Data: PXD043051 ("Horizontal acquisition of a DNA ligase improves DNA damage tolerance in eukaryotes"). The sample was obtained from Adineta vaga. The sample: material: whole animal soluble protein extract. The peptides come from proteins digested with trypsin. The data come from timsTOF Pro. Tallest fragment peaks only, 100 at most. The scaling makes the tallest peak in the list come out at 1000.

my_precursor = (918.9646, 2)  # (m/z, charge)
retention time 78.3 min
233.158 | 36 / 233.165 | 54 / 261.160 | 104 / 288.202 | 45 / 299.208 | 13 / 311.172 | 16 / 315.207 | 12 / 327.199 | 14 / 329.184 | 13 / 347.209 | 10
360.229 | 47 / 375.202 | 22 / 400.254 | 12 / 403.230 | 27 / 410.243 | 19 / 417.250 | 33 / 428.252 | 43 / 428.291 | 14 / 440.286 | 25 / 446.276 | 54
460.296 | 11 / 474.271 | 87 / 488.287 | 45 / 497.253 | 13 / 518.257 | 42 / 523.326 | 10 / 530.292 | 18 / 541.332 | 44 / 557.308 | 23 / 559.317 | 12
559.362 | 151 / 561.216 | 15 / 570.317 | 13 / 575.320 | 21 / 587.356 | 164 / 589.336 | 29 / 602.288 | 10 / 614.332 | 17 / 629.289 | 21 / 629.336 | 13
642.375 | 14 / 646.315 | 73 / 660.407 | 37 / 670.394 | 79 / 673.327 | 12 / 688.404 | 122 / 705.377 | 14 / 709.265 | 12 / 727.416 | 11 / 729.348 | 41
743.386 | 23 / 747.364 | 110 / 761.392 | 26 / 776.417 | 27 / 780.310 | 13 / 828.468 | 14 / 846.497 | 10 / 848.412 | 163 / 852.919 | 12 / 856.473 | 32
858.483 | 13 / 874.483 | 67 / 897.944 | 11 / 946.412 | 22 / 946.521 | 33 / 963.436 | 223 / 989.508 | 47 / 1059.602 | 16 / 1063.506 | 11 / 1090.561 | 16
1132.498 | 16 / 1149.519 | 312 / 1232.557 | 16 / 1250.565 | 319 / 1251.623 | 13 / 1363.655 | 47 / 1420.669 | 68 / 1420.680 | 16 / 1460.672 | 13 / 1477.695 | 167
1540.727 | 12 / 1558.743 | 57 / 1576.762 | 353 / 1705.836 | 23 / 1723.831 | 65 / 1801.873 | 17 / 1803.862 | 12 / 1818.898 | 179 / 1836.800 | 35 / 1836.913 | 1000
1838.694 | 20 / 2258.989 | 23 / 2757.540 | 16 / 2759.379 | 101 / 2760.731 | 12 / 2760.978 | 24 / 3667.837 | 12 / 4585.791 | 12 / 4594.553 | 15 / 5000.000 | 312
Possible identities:
* LFVGGLTWDTTQDDLR	99%
Calculated mass: 1835.9054 Da; Mass error: +5.0 ppm; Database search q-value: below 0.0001; Precursor neutral mass: 1835.915 Da; Order not shown by the fragments: L15-R16
Fragment annotation: 233.165 [a2], 261.160 [b2], 288.202 [y2], 329.184 [int GGLT], 360.229 [b3], 403.230 [y3], 417.250 [b4], 446.276 [a5], 474.271 [b5], 518.257 [y4], 559.362 [a6], 587.356 [b6], 629.289 [y5-NH3], 646.315 [y5], 660.407 [a7], 670.394 [b7-H2O], 673.327 [y11-H2O++], 688.404 [b7], 729.348 [y6-H2O], 747.364 [y6], 848.412 [y7], 856.473 [b8-H2O], 874.483 [b8], 946.412 [y8-NH3], 963.436 [y8], 989.508 [b9], 1090.561 [b10], 1132.498 [y9-NH3], 1149.519 [y9], 1232.557 [y10-H2O], 1250.565 [y10], 1363.655 [y11], 1420.669 [y12], 1460.672 [y13-NH3], 1477.695 [y13], 1558.743 [y14-H2O], 1576.762 [y14], 1723.831 [y15], 1836.913 [precursor]